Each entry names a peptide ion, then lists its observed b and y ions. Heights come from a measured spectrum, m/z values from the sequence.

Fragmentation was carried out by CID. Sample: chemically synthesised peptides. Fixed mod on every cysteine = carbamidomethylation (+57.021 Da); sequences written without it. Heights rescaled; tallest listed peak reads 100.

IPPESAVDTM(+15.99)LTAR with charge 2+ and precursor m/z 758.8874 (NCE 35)
702.345 (100.00) = y13^2
1306.631 (26.68) = y12
653.819 (18.63) = y12^2
823.398 (7.18) = y7
708.371 (6.29) = y6
694.377 (6.21) = b7
922.466 (6.09) = y8
1080.535 (4.80) = y10
595.309 (4.15) = b6
993.503 (3.51) = y9
809.404 (3.49) = b8
437.239 (1.41) = b4
607.323 (1.17) = y5
524.271 (1.17) = b5
460.288 (1.07) = y4
1209.578 (0.93) = y11
347.204 (0.77) = y3
1170.571 (0.73) = b11
910.452 (0.68) = b9
1342.656 (0.56) = b13
1271.619 (0.50) = b12
497.255 (0.46) = y9^2
605.293 (0.44) = y11^2
1057.487 (0.43) = b10
246.156 (0.38) = y2
308.197 (0.25) = b3
1403.683 (0.20) = y13
412.203 (0.10) = y7^2

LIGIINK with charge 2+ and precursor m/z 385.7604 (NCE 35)
544.345 (100.00) = y5
227.175 (29.86) = b2
374.240 (5.55) = y3
657.429 (2.95) = y6
397.281 (2.60) = b4
284.197 (1.73) = b3
487.324 (1.13) = y4
261.156 (0.76) = y2
510.365 (0.56) = b5
624.408 (0.47) = b6
329.218 (0.42) = y6^2
147.113 (0.21) = y1
244.166 (0.17) = y4^2

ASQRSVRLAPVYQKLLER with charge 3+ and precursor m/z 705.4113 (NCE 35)
970.557 (100.00) = b17^2
1145.668 (24.45) = y9
949.547 (21.34) = y7
836.499 (21.04) = y14^2
906.036 (20.00) = b16^2
658.425 (17.27) = y5
728.905 (16.17) = b13^2
530.268 (14.77) = b5
530.330 (14.77) = y4
792.952 (14.27) = b14^2
792.983 (14.27) = y13^2
393.222 (13.13) = b7^2
393.745 (13.13) = y6^2
573.338 (12.07) = y9^2
786.483 (11.70) = y6
849.494 (9.40) = b15^2
664.875 (8.78) = b12^2
665.398 (8.78) = y11^2
485.283 (8.38) = b9^2
583.344 (5.27) = b11^2
417.246 (5.05) = y3
1329.789 (4.74) = y11
1048.615 (4.42) = y8
475.277 (4.40) = y7^2
1216.705 (4.08) = y10
743.449 (4.01) = y12^2
629.337 (3.73) = b6
449.764 (3.59) = b8^2
969.559 (3.45) = b9
443.236 (3.20) = b4
914.549 (3.20) = y15^2
533.809 (2.38) = b10^2
608.856 (2.26) = y10^2
785.438 (2.22) = b7
304.162 (2.10) = y2
898.522 (1.85) = b8
329.716 (0.76) = y5^2
287.135 (0.71) = b3
315.172 (0.59) = b6^2
1165.680 (0.46) = b11
1456.802 (0.39) = b13
265.638 (0.35) = b5^2
265.668 (0.35) = y4^2
1066.612 (0.34) = b10
222.122 (0.23) = b4^2
209.126 (0.16) = y3^2
1328.743 (0.10) = b12
1697.981 (0.03) = b15
1671.990 (0.02) = y14

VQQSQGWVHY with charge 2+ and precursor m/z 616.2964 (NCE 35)
1004.458 (100.00) = y8
876.400 (57.08) = y7
661.309 (50.83) = y5
228.134 (40.94) = b2
525.759 (36.16) = b9^2
566.762 (23.21) = y9^2
418.208 (22.94) = y3
319.140 (20.96) = y2
571.283 (18.74) = b5
356.193 (18.08) = b3
604.288 (15.76) = y4
789.368 (14.17) = y6
913.453 (14.12) = b8
502.733 (12.59) = y8^2
814.384 (10.80) = b7
443.225 (8.49) = b4
628.305 (4.82) = b6
1050.512 (1.23) = b9
438.704 (1.17) = y7^2
395.188 (0.83) = y6^2
182.081 (0.53) = y1
1132.517 (0.35) = y9
331.158 (0.09) = y5^2

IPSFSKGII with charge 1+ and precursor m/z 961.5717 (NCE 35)
830.477 (100.00) = b8
660.372 (36.62) = b6
717.393 (18.68) = b7
848.488 (9.10) = y8
751.435 (5.95) = y7
532.277 (4.79) = b5
430.302 (4.49) = y4
517.334 (4.32) = y5
664.403 (4.10) = y6
445.245 (2.67) = b4
298.176 (0.45) = b3
302.207 (0.12) = y3

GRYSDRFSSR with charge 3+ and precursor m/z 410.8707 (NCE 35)
326.680 (100.00) = y5^2
509.241 (47.24) = y8^2
579.252 (38.09) = b5
496.251 (22.05) = y4
384.193 (21.40) = y6^2
368.180 (14.90) = b6^2
349.183 (14.82) = y3
528.747 (14.38) = b9^2
427.709 (7.45) = y7^2
175.095 (5.11) = y3^2
175.119 (5.11) = y1
485.230 (4.86) = b8^2
214.130 (4.22) = b2
262.151 (3.66) = y2
464.225 (3.56) = b4
377.193 (1.48) = b3
441.714 (1.42) = b7^2
248.629 (1.17) = y4^2
290.130 (0.32) = b5^2
232.616 (0.31) = b4^2
652.353 (0.18) = y5
189.100 (0.15) = b3^2
735.353 (0.12) = b6
587.292 (0.06) = y9^2
1056.486 (0.05) = b9
131.579 (0.05) = y2^2